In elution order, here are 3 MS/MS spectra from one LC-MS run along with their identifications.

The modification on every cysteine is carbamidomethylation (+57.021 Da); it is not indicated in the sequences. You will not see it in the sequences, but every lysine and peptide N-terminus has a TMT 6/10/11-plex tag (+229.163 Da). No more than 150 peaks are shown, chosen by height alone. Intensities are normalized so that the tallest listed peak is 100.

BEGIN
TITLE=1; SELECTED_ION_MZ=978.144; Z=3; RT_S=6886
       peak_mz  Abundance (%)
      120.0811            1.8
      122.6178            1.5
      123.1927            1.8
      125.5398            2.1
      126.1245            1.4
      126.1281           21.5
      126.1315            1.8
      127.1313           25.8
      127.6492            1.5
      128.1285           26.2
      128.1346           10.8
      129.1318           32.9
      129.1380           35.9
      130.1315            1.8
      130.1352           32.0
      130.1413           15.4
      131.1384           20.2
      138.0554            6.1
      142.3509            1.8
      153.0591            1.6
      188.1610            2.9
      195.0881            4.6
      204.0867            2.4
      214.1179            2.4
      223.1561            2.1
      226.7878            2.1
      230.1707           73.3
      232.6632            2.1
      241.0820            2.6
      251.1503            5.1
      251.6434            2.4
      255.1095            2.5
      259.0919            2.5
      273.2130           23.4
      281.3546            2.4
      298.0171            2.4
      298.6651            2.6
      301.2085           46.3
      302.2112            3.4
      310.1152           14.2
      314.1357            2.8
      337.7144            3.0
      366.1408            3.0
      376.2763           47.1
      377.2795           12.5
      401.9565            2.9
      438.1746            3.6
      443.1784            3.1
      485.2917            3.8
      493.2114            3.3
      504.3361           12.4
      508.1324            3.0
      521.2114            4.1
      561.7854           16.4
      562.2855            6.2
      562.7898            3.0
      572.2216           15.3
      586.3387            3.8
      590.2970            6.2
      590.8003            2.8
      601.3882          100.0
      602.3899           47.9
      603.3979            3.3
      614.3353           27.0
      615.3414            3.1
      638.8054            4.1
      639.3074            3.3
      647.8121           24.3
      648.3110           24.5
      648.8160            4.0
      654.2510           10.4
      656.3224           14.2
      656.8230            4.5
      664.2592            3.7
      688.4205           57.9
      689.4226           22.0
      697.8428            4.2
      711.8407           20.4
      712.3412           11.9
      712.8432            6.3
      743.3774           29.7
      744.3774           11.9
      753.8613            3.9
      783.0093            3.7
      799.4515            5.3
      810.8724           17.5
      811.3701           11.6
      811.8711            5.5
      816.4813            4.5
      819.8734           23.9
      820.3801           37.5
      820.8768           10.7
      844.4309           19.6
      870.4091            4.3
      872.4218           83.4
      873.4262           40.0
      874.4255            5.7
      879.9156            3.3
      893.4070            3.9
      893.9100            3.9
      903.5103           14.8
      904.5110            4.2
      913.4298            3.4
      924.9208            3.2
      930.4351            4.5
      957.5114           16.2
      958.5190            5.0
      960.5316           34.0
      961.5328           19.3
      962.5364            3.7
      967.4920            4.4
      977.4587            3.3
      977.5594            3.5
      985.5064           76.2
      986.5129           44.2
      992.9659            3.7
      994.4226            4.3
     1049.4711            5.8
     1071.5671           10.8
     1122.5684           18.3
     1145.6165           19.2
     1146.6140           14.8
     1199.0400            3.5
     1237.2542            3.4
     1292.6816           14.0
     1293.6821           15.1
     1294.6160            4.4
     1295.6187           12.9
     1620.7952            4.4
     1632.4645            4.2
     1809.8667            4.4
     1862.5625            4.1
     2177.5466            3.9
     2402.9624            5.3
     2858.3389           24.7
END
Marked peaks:
| m/z | ion |
|---|---|
| 376.2763 | y1 +K |
| 504.3361 | y2 +Q |
| 601.3882 | y3 +P |
| 688.4205 | y4 +S |
| 816.4813 | y5 +Q |
| 903.5103 | y6 +S |
| 960.5316 | y7 +G |
| 1145.6165 | y9 +GQ |
| 1292.6816 | y10 +F |
| 301.2085 | b1 +A |
| 485.2917 | b3 +PS |
| 614.3353 | b4 +E |
| 743.3774 | b5 +E |
| 872.4218 | b6 +E |
| 985.5064 | b7 +L |
| 1122.5684 | b8 +H |
| 561.7854 | b8++ |
| 590.2970 | b9++ +G |
| 1294.6160 | b10 +D |
| 647.8121 | b10++ |
| 711.8407 | b11++ +Q |
| 819.8734 | b13++ +TD |
| 893.4070 | b14++ +F |
| 799.4515 | y5-NH3 |
| 1071.5671 | y8-NH3 |
| 967.4920 | b7-H2O |
| 638.8054 | b10-H2O++ |
| 810.8724 | b13-H2O++ |
| 1049.4711 | b18-NH3++ |
| 273.2130 | a1 |
| 586.3387 | a4 |
| 844.4309 | a6 |
| 957.5114 | a7 |
| 195.0881 | internal HG |
| 223.1561 | internal LH-CO |
| 241.0820 | internal EE-H2O |
| 251.1503 | internal LH |
| 259.0919 | internal EE |
| 310.1152 | internal HGD |
| 314.1357 | internal PSE |
| 438.1746 | internal HGDQ |
| 443.1784 | internal PSEE |
| 572.2216 | internal PSEEE |
| 120.0811 | imm. F |
| 230.1707 | tag ion |
| 126.1245 | reporter ion |
| 126.1281 | reporter ion |
| 126.1315 | reporter ion |
| 127.1313 | reporter ion |
| 128.1285 | reporter ion |
| 128.1346 | reporter ion |
| 129.1318 | reporter ion |
| 129.1380 | reporter ion |
| 130.1315 | reporter ion |
| 130.1352 | reporter ion |
| 130.1413 | reporter ion |
| 131.1384 | reporter ion |
| 302.2112 | b1 iso1 |
| 377.2795 | y1 iso1 |
| 562.2855 | b8++ iso1 |
| 562.7898 | b8++ iso2 |
| 590.8003 | b9++ iso1 |
| 602.3899 | y3 iso1 |
| 603.3979 | y3 iso2 |
| 615.3414 | b4 iso1 |
| 639.3074 | b10-H2O++ iso1 |
| 648.3110 | b10++ iso1 |
| 648.8160 | b10++ iso2 |
| 689.4226 | y4 iso1 |
| 712.3412 | b11++ iso1 |
| 712.8432 | b11++ iso2 |
| 744.3774 | b5 iso1 |
| 811.3701 | b13-H2O++ iso1 |
| 811.8711 | b13-H2O++ iso2 |
| 820.3801 | b13++ iso1 |
| 820.8768 | b13++ iso2 |
| 873.4262 | b6 iso1 |
| 874.4255 | b6 iso2 |
| 893.9100 | b14++ iso1 |
| 904.5110 | y6 iso1 |
| 958.5190 | a7 iso1 |
| 961.5328 | y7 iso1 |
| 962.5364 | y7 iso2 |
| 986.5129 | b7 iso1 |
| 1146.6140 | y9 iso1 |
| 1293.6821 | y10 iso1 |
| 1295.6187 | b10 iso1 |
Leading candidate: APSEEELHGDQTDFGQGSQSPQK via the M+2 peak (prob. 0.99)
Bonds covered: 19 of 22
Order not shown by the fragments: P2-S3, T12-D13, G15-Q16

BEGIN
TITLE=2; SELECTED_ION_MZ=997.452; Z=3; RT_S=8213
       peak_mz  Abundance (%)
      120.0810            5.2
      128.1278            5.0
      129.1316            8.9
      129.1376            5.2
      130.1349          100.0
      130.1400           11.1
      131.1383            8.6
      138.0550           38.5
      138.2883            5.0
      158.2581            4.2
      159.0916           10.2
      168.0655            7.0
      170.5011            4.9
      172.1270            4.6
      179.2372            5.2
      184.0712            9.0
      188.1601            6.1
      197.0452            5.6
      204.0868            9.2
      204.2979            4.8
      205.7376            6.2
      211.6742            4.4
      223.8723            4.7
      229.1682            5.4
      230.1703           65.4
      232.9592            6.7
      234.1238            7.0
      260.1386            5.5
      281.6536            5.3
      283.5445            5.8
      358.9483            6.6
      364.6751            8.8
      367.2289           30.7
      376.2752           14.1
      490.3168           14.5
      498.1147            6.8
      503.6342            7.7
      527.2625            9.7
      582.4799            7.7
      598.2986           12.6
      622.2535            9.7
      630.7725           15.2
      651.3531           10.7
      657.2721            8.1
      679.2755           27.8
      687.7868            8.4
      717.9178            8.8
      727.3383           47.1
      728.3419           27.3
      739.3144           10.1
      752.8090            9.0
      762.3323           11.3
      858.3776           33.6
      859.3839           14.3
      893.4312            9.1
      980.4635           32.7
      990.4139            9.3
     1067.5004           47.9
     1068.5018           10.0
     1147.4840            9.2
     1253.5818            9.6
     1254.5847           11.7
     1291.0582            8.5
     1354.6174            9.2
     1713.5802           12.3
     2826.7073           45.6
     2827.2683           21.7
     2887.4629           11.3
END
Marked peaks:
| m/z | ion |
|---|---|
| 376.2752 | y1 +K |
| 490.3168 | y2 +N |
| 893.4312 | y5 +NEC |
| 980.4635 | y6 +S |
| 1067.5004 | y7 +S |
| 1253.5818 | y8 +W |
| 1354.6174 | y9 +T |
| 367.2289 | b1 +H |
| 527.2625 | b2 +C |
| 598.2986 | b3 +A |
| 727.3383 | b4 +E |
| 858.3776 | b5 +M |
| 630.7725 | b9++ |
| 687.7868 | b10++ +N |
| 622.2535 | b9-NH3++ |
| 679.2755 | b10-NH3++ |
| 752.8090 | b11-NH3++ |
| 120.0810 | imm. F |
| 159.0916 | imm. W |
| 230.1703 | tag ion |
| 128.1278 | reporter ion |
| 129.1316 | reporter ion |
| 129.1376 | reporter ion |
| 130.1349 | reporter ion |
| 130.1400 | reporter ion |
| 131.1383 | reporter ion |
| 728.3419 | b4 iso1 |
| 859.3839 | b5 iso1 |
| 1068.5018 | y7 iso1 |
| 1254.5847 | y8 iso1 |
Leading candidate: HCAEMSSNNNFLTWSSNECNK via the M+2 peak (prob. 0.98)
Bonds covered: 14 of 20
Order not shown by the fragments: S6-N9, F11-L12, N17-C19

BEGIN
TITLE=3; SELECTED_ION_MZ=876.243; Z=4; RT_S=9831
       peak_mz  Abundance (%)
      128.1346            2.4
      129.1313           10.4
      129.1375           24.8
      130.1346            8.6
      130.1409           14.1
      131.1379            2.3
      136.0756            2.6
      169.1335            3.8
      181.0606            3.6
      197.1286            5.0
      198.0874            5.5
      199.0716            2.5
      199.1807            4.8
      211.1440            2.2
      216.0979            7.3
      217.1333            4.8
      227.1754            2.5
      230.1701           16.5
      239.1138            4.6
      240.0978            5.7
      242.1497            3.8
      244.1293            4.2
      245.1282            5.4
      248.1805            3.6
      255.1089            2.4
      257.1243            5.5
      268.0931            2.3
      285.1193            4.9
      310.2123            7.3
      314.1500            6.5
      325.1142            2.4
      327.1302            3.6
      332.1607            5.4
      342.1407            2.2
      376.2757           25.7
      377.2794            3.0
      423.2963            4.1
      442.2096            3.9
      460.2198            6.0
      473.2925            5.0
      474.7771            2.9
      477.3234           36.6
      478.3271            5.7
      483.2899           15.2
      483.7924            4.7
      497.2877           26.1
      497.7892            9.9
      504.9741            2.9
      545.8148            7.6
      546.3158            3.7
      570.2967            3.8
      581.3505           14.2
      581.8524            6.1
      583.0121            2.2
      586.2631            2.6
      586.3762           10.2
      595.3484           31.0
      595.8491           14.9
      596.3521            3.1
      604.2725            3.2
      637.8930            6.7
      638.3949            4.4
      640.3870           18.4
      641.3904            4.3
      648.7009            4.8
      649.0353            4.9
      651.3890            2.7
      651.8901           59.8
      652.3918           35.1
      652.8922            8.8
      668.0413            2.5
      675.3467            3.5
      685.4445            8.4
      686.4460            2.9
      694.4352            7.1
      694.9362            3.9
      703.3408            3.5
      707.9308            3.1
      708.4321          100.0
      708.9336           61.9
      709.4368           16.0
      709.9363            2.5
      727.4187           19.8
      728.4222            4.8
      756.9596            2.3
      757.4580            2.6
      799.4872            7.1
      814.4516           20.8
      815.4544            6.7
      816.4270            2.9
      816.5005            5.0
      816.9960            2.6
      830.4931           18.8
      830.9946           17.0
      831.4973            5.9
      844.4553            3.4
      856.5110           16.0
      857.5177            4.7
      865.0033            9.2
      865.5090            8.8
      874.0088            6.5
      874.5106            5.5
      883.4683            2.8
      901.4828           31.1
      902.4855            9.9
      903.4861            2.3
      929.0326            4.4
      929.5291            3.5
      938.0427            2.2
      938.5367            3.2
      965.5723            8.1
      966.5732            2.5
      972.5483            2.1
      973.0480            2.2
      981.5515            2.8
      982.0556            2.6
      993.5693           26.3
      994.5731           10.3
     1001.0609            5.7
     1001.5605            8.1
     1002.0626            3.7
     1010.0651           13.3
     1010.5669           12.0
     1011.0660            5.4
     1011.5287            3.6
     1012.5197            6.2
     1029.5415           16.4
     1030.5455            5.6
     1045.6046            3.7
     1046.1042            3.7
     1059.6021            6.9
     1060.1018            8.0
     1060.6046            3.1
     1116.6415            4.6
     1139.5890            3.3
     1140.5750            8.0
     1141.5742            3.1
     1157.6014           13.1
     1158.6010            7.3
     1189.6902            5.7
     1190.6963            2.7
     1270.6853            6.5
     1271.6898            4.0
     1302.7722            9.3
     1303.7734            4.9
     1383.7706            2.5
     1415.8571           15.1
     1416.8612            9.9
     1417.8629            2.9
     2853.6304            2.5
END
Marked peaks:
| m/z | ion |
|---|---|
| 376.2757 | y1 +K |
| 477.3234 | y2 +T |
| 640.3870 | y3 +Y |
| 727.4187 | y4 +S |
| 814.4516 | y5 +S |
| 901.4828 | y6 +S |
| 1029.5415 | y7 +Q |
| 1157.6014 | y8 +Q |
| 1270.6853 | y9 +I |
| 1383.7706 | y10 +L |
| 473.2925 | b3 +GSV |
| 586.3762 | b4 +L |
| 685.4445 | b5 +V |
| 799.4872 | b6 +N |
| 856.5110 | b7 +G |
| 993.5693 | b8 +H |
| 497.2877 | b8++ |
| 545.8148 | b9++ +P |
| 1189.6902 | b10 +V |
| 595.3484 | b10++ |
| 1302.7722 | b11 +L |
| 651.8901 | b11++ |
| 1415.8571 | b12 +L |
| 708.4321 | b12++ |
| 756.9596 | b13++ +P |
| 830.4931 | b14++ +F |
| 874.0088 | b15++ +S |
| 938.0427 | b16++ +Q |
| 981.5515 | b17++ +S |
| 1010.0651 | b18++ +G |
| 1059.6021 | b19++ +V |
| 883.4683 | y6-H2O |
| 1011.5287 | y7-H2O |
| 1012.5197 | y7-NH3 |
| 1139.5890 | y8-H2O |
| 1140.5750 | y8-NH3 |
| 570.2967 | y8-H2O++ |
| 865.0033 | b15-H2O++ |
| 929.0326 | b16-H2O++ |
| 1001.0609 | b18-H2O++ |
| 1001.5605 | b18-NH3++ |
| 965.5723 | a8 |
| 169.1335 | internal PV-CO |
| 197.1286 | internal PV |
| 198.0874 | internal SQ-H2O |
| 199.1807 | internal LL-CO |
| 211.1440 | internal LP |
| 216.0979 | internal SQ |
| 217.1333 | internal PF-CO |
| 227.1754 | internal LL |
| 242.1497 | internal IQ |
| 244.1293 | internal SGV |
| 245.1282 | internal PF |
| 257.1243 | internal QQ |
| 310.2123 | internal PVL |
| 314.1500 | internal PFS-H2O |
| 332.1607 | internal PFS |
| 423.2963 | internal PVLL |
| 460.2198 | internal PFSQ |
| 483.2899 | internal LIQQ |
| 604.2725 | internal PFSQSG |
| 136.0756 | imm. Y |
| 230.1701 | tag ion |
| 128.1346 | reporter ion |
| 129.1313 | reporter ion |
| 129.1375 | reporter ion |
| 130.1346 | reporter ion |
| 130.1409 | reporter ion |
| 131.1379 | reporter ion |
| 377.2794 | y1 iso1 |
| 478.3271 | y2 iso1 |
| 497.7892 | b8++ iso1 |
| 546.3158 | b9++ iso1 |
| 595.8491 | b10++ iso1 |
| 596.3521 | b10++ iso2 |
| 641.3904 | y3 iso1 |
| 652.3918 | b11++ iso1 |
| 652.8922 | b11++ iso2 |
| 686.4460 | b5 iso1 |
| 708.9336 | b12++ iso1 |
| 709.4368 | b12++ iso2 |
| 709.9363 | b12++ iso3 |
| 728.4222 | y4 iso1 |
| 757.4580 | b13++ iso1 |
| 815.4544 | y5 iso1 |
| 830.9946 | b14++ iso1 |
| 831.4973 | b14++ iso2 |
| 857.5177 | b7 iso1 |
| 865.5090 | b15-H2O++ iso1 |
| 874.5106 | b15++ iso1 |
| 902.4855 | y6 iso1 |
| 903.4861 | y6 iso2 |
| 929.5291 | b16-H2O++ iso1 |
| 938.5367 | b16++ iso1 |
| 966.5732 | a8 iso1 |
| 982.0556 | b17++ iso1 |
| 994.5731 | b8 iso1 |
| 1002.0626 | b18-NH3++ iso1 |
| 1010.5669 | b18++ iso1 |
| 1011.0660 | b18++ iso2 |
| 1030.5455 | y7 iso1 |
| 1060.1018 | b19++ iso1 |
| 1060.6046 | b19++ iso2 |
| 1141.5742 | y8-NH3 iso1 |
| 1158.6010 | y8 iso1 |
| 1190.6963 | b10 iso1 |
| 1271.6898 | y9 iso1 |
| 1303.7734 | b11 iso1 |
| 1416.8612 | b12 iso1 |
| 1417.8629 | b12 iso2 |
Leading candidate: GSVLVNGHPVLLPFSQSGVLIQQSSSYTK via the M+1 peak (prob. 0.99)
Bonds covered: 26 of 28
Order not shown by the fragments: G1-V3

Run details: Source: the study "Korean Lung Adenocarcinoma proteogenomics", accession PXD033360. Sample organism: Homo sapiens. The sample: material: lung tissue; clinical group: never-smoker lung adenocarcinoma without EGFR or ALK alteration; extract: tryptic peptides, high-pH reversed-phase fraction, global proteome; fraction: 8. Enzyme used for proteolysis: trypsin. Data were collected with HCD fragmentation on Q Exactive.